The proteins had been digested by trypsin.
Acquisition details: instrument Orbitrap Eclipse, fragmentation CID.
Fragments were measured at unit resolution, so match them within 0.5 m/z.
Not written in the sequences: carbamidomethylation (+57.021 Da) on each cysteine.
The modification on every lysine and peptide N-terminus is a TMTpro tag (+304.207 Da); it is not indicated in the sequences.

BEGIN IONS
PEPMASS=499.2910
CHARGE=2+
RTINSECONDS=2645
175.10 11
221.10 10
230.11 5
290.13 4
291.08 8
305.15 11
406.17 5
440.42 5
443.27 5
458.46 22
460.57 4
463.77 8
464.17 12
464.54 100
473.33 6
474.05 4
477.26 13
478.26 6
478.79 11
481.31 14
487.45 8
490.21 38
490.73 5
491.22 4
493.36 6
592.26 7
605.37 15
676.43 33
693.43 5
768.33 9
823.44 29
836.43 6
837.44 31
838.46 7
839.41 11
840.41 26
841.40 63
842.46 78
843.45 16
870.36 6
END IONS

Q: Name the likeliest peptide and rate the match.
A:
- TAGAAFR [confident, 99%]

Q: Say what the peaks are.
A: 490.21 (prec-H2O^2), 676.43 (b(5)), 823.44 (b(6)), 605.37 (b(4)), 477.26 (b(2)), 464.17 (y(4)), 305.15 (y(2)-NH3), 175.10 (y(1)), 592.26 (y(6)), 406.17 (b(1))

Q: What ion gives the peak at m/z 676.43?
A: At m/z 676.43 the ion is b(5), which denotes the first 5 residues (TAGAA), charge 1+.

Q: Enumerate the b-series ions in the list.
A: b1, b2, b4, b5 and b6.

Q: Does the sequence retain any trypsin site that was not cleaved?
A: It has none.

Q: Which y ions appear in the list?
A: y1, y4 and y6.